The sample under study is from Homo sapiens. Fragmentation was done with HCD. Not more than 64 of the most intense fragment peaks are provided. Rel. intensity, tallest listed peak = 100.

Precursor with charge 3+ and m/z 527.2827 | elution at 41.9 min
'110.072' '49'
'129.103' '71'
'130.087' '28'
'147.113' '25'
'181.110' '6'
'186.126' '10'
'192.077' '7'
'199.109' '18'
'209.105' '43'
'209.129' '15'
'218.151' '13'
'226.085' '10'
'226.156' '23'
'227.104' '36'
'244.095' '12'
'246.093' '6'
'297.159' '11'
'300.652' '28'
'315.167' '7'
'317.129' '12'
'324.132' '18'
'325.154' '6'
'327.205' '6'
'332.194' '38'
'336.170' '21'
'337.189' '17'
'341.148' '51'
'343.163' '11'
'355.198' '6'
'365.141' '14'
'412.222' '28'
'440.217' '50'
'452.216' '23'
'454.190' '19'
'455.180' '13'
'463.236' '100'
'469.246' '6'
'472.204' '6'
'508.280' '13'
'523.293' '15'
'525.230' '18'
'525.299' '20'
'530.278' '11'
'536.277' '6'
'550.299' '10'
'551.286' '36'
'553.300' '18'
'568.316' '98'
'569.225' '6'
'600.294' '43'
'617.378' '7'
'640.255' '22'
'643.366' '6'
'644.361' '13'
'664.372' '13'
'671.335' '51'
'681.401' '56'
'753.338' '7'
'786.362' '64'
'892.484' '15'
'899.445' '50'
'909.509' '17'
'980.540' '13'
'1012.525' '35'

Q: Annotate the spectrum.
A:
ion	m/z
y1	147.113
y2	218.151
y3	332.194
y4	463.236
y5	600.294
y5^2	300.652
y6	671.335
y6^2	336.170
y7	786.362
y8	899.445
y9	1012.525
b2	226.156
b3	355.198
b4	469.246
b5	568.316
b6	681.401
b8	909.509
b9	980.540
y1-H2O	129.103
y1-NH3	130.087
y3-NH3	315.167
b2-NH3	209.129
b3-H2O	337.189
b4-NH3	452.216
b5-H2O	550.299
b5-NH3	551.286
b6-NH3	664.372
b8-NH3	892.484
a3	327.205
int. AH-CO	181.110
int. PE-CO	199.109
int. AH	209.105
int. EN-H2O	226.085
int. PE	227.104
int. EN	244.095
int. MN	246.093
int. MNA	317.129
int. DAH	324.132
int. ENV-H2O	325.154
int. PEN	341.148
int. ENV	343.163
int. PENV	440.217
int. AHMN	454.190
int. PENVL	553.300
Imm-H	110.072

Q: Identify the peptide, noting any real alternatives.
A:
#1 KPENVLLDAHMNAK (prob. 99%)

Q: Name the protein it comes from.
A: 5'-AMP-activated protein kinase catalytic subunit alpha-2 (PRKAA2, P54646), residues 141 to 154 (not unique: other genes encoding it, 1).

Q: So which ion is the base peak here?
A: m/z 463.236 represents y4, namely the last 4 residues (MNAK), charge 1+.

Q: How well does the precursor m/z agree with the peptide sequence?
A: Error in ppm: +4.7 (calculated m/z 527.2802).